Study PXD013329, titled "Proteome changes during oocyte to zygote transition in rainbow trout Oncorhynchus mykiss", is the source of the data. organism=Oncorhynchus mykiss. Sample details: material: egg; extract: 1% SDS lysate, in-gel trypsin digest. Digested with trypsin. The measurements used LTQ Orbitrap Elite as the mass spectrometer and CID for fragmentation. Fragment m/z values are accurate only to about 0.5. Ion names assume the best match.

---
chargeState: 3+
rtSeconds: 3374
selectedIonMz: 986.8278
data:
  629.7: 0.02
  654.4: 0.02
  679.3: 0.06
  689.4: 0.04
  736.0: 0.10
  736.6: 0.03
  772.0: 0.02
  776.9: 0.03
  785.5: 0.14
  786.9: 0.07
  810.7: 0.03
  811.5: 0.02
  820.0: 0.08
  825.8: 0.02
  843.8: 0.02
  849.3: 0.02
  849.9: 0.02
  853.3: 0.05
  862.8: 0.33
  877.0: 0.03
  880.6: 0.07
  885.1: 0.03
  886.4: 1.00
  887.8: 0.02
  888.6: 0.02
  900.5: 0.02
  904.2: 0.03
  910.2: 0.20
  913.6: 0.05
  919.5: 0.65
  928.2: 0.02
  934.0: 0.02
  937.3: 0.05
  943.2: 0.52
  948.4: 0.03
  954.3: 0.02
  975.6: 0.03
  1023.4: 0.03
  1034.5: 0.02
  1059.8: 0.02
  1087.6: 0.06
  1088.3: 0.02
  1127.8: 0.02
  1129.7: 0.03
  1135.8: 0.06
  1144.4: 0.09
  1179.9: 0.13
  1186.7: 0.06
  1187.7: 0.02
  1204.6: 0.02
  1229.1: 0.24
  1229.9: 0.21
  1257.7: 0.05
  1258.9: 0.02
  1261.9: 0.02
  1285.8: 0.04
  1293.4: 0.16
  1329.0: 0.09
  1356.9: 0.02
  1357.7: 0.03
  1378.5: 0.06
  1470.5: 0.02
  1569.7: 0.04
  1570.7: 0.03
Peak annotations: b5 (689.4) | b11 (1357.7) | b11²⁺ (679.3) | b13 +LV (1569.7) | b19²⁺ (1144.4) | b20²⁺ +A (1179.9) | b21²⁺ +V (1229.1) | b21³⁺ (820.0) | b22²⁺ +Q (1293.4) | b22³⁺ (862.8) | b23²⁺ +A (1329.0) | b23³⁺ (886.4) | b24³⁺ +V (919.5) | b25³⁺ +A (943.2) | b12²⁺ or y14-H2O²⁺ (736.0) | y8 or b13²⁺ (785.5) | b13+i (1570.7)
Likeliest peptide: YC[Carbamidomethyl]VEHPNC[Carbamidomethyl]PAELVKPIHELAVQAVAN (99%)
Calculated monoisotopic mass: 2957.4528 Da
Bond coverage: 10 of 25
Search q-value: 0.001